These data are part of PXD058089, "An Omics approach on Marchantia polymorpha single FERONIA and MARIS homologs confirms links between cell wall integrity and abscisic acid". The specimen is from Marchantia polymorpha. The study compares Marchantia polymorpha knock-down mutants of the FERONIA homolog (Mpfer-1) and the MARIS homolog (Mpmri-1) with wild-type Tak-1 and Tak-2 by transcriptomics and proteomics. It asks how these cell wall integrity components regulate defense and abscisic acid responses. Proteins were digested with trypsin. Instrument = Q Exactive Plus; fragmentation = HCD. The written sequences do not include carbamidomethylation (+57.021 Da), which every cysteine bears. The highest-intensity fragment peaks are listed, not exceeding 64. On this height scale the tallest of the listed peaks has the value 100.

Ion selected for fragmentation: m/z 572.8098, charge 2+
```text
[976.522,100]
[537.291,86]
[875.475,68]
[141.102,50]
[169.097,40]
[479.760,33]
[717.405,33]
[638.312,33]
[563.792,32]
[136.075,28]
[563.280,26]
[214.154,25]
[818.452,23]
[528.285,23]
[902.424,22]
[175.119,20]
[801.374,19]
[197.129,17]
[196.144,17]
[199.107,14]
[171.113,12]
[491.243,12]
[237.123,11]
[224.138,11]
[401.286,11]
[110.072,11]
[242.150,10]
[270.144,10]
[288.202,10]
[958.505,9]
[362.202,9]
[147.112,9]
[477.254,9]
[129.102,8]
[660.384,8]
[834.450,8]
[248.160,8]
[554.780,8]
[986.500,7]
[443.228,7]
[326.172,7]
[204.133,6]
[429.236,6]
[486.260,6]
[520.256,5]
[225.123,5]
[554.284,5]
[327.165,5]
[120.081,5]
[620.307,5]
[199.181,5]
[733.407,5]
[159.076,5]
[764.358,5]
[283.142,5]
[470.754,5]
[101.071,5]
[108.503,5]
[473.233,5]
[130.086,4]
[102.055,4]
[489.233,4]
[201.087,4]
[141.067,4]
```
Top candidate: APTGTGCVLLR
Chance of being right: 0.99
Mods: only the fixed ones
Calculated monoisotopic mass: 1143.6070 Da
Peaks accounted for: y1 (175.119), y2 (288.202), y3 (401.286), y5 (660.384), y6 (717.405), y7 (818.452), y8 (875.475), y9 (976.522), y10++ (537.291), b2 (169.097), b3 (270.144), b4 (327.165), y8-H2O++ (429.236), y9-H2O (958.505), y9-H2O++ (479.760), y10-H2O++ (528.285), a2 (141.102), a3 (242.150), internal TG-H2O (141.067), internal TG (159.076), internal PT-CO (171.113), internal PT (199.107)
Probably mixed in: QLTYFENTK [z=2] - y1 (147.112), y2 (248.160), y3 (362.202), y4 (491.243), y5 (638.312), y6 (801.374), y7 (902.424)